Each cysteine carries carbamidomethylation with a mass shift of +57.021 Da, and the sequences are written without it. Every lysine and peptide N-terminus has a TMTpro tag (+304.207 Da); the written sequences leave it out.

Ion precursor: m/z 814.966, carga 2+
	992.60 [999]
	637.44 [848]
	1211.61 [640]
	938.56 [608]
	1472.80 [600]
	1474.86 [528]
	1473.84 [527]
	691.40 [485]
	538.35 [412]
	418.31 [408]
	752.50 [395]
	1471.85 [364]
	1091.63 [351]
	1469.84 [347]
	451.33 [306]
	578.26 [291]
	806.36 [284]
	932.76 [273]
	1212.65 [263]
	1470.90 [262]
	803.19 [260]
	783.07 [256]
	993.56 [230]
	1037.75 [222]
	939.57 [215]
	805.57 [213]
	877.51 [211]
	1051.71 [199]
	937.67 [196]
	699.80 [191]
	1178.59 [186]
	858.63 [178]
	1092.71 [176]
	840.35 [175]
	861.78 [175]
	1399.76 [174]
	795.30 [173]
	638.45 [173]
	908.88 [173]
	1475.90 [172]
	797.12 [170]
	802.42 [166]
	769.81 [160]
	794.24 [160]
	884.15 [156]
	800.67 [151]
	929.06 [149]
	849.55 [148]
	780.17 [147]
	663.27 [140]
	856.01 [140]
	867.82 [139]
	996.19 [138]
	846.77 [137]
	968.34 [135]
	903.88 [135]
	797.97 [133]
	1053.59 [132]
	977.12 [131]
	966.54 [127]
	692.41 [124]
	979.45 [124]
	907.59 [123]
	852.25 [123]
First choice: ICIWDVSK (confidence 99%)
Modifications: only the fixed ones
Explained intensity: 46%
Bond coverage: 7 of 7
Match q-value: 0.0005
Protein: Dual E2 ubiquitin-conjugating enzyme/E3 ubiquitin-protein ligase BIRC6 (BIRC6, Q9NR09)
Taxon: Homo sapiens
Observed mass: 1627.917 Da
Residues the ladder does not order: none
Peak identities: 451.33 -> y_1 +K, 538.35 -> y_2 +S, 637.44 -> y_3 +V, 752.50 -> y_4 +D, 938.56 -> y_5 +W, 1051.71 -> y_6 +I, 1211.61 -> y_7 +C, 418.31 -> b_1 +I, 578.26 -> b_2 +C, 691.40 -> b_3 +I, 877.51 -> b_4 +W, 992.60 -> b_5 +D, 1091.63 -> b_6 +V, 1178.59 -> b_7 +S, 849.55 -> a_4, 638.45 -> y_3 iso1, 692.41 -> b_3 iso1, 939.57 -> y_5 iso1, 993.56 -> b_5 iso1, 1092.71 -> b_6 iso1, 1212.65 -> y_7 iso1

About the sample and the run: Biological source: Homo sapiens. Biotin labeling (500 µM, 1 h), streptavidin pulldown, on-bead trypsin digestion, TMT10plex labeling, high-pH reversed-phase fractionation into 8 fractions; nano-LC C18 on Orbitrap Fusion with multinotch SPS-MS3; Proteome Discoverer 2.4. The sample: strain: HEK293A; material: cells; extract: streptavidin pulldown of biotinylated proteins; multiplexed conditions: Galphaq(Q209L)-TurboID, Galphaq(wild type)-TurboID, TurboID-CaaX control. The protease here was trypsin. Measured on Orbitrap Fusion (CID). Fragment tolerance: 0.5 m/z.